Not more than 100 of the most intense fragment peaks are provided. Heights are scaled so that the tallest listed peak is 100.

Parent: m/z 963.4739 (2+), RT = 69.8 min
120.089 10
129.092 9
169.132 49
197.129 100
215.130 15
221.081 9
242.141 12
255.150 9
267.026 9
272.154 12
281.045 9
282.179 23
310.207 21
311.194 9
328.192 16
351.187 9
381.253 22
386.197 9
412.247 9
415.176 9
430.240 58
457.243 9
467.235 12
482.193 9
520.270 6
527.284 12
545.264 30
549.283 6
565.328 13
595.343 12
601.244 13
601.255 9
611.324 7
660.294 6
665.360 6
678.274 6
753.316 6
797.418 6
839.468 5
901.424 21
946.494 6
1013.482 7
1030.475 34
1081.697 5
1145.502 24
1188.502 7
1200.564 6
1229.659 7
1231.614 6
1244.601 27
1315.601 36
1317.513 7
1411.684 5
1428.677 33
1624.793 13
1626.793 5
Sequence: DSVPVLAVDEIQDDGTPR (0.99)
Formula: C81H132N22O32
Calculated mass: 1924.9378 Da
Bonds covered: 9 of 17
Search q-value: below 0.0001
Source protein: Uncharacterized protein (Cgl0841, Q8NS41)
Protein's organism: Corynebacterium glutamicum
Measured neutral mass: 1924.933 Da
Matched peaks: y4 = 430.24 | y5 = 545.26 | y6 = 660.29 | y8 = 901.42 | y9 = 1030.48 | y10 = 1145.50 | y12 = 1315.60 | y13 = 1428.68 | y15 = 1624.79 | y2-NH3 = 255.15 | y13-NH3 = 1411.68 | int. AVDE = 415.18 | int. PVLAVD = 595.34

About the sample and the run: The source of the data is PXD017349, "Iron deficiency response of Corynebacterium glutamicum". Taxonomy: Corynebacterium glutamicum ATCC 13032. Sample details: strain: ATCC 13032; genotype: wild type; material: cells; medium: glucose minimal medium; time: late exponential phase; treatment: regular iron; dose: 36 µM iron. The proteins were cleaved with trypsin. Data acquired on TripleTOF 6600.